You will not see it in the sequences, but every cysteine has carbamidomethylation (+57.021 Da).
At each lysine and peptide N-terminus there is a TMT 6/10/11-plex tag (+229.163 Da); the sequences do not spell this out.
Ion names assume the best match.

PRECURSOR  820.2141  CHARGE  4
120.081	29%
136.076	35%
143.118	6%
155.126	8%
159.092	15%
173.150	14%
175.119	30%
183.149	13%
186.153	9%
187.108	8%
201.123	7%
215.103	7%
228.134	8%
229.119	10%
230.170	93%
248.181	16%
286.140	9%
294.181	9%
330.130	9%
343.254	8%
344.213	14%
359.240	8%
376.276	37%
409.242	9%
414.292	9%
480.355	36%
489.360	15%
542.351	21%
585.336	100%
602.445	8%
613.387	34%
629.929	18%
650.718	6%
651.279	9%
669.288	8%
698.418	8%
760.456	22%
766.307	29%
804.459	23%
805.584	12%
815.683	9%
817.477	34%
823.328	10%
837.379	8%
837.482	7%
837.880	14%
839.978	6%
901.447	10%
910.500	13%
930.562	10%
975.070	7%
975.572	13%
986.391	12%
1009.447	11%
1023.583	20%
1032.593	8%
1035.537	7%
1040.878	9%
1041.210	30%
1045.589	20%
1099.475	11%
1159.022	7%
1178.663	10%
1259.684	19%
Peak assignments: 175.119 (y1 +R), 359.240 (y3 +AI), 585.336 (y5 +PE), 910.500 (y8 +PLD), 804.459 (y12++), 839.978 (y13++ +A), 343.254 (b1 +L), 414.292 (b2 +A), 542.351 (b3 +Q), 613.387 (b4 +A), 760.456 (b5 +F), 817.477 (b6 +G), 930.562 (b7 +L), 1045.589 (b8 +D), 1259.684 (b10 +VD), 286.140 (int(GLD)), 330.130 (int(DVD)), 698.418 (int(PWGK)), 120.081 (F immonium), 159.092 (W immonium), 230.170 (whole tag)
Sequences that fit:
  LAQAFGLDVDLVQAPWGKPLDPEAIR | firm
Mods: only the fixed ones | Elemental formula: C146[13C]8H243N35[15N]2O41 | Calculated mass: 3276.8276 Da | Precursor error: -0.1 ppm | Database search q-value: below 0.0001 | Organism: Synechococcus elongatus | Order not shown by the fragments: V9-D10, L11-Q13, P15-K18, P19-D21, P22-E23, A24-I25

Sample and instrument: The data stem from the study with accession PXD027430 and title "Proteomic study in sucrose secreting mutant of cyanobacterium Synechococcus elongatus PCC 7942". The specimen is from Synechococcus elongatus PCC 7942 = FACHB-805. Sample conditions: strain: PCC 7942. For digestion, trypsin was used. Instrument for these spectra: Q Exactive HF.